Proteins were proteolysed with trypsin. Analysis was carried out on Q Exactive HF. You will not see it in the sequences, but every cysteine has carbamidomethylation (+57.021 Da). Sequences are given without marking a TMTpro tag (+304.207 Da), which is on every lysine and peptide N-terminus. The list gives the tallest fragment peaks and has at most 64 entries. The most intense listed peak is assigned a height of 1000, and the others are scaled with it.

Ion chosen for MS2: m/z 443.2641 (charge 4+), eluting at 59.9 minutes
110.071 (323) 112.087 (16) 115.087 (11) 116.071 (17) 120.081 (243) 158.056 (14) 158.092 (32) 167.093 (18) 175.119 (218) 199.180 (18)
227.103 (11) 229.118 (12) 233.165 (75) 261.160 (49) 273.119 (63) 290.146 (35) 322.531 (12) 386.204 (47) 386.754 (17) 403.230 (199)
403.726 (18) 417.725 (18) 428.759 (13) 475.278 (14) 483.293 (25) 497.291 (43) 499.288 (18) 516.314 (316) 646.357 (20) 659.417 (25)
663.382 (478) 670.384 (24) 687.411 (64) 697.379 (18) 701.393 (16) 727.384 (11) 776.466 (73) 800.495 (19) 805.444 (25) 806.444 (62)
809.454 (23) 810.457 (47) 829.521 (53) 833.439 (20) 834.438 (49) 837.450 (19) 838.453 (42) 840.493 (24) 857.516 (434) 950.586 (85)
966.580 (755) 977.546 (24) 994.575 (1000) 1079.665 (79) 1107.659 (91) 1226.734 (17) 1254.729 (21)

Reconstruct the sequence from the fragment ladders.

The precursor is at m/z 443.2641, its charge is 4+, and its neutral mass is 1769.027 Da.

With water plus a proton (19.018) as the starting point, the y ladder from the C-terminus reads:
y1 175.119: +156.101 = R
y2 290.146: +115.027 = D
y3 403.230: +113.084 = L/I
y4 516.314: +113.084 = L/I
y5 663.382: +147.068 = F
y6 776.466: +113.084 = L/I
Interval from the last y ion to the full peptide (MH+): 993.57 = an unassigned stretch

Starting from a proton (1.007), the b series reads from the N-terminus:
b? 687.411: +686.404 = an unassigned stretch
b? 800.495: +113.084 = L/I
b? 857.516: +57.021 = G
b? 994.575: +137.059 = H
b? 1107.659: +113.084 = L/I
b? 1254.729: +147.070 = F

What the steps support is <gap 686.404>LGHLFLLDR; they leave the rest open. Each L may be isoleucine.

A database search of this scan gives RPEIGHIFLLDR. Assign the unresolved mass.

The gap of 686.404 is [+304.2071]-RPE, calculated 686.404.
Total: 1769.027 Da calculated, 1769.027 Da from the precursor.

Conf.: 99%
Fragment matches: 110.071 (immonium H); 112.087 (immonium R-NH3); 120.081 (immonium F); 158.092 (y1-NH3); 175.119 (y1); 227.103 (int PE); 229.118 (int LD); 233.165 (int IF-CO); 261.160 (int IF); 273.119 (y2-NH3); 290.146 (y2); 386.204 (y3-NH3); 403.230 (y3); 499.288 (y4-NH3); 516.314 (y4); 646.357 (y5-NH3); 659.417 (a3); 663.382 (y5); 670.384 (b3-NH3); 687.411 (b3); 776.466 (y6); 800.495 (b4); 829.521 (a5); 840.493 (b5-NH3); 857.516 (b5); 966.580 (a6); 977.546 (b6-NH3); 994.575 (b6); 1079.665 (a7); 1107.659 (b7); 1226.734 (a8); 1254.729 (b8)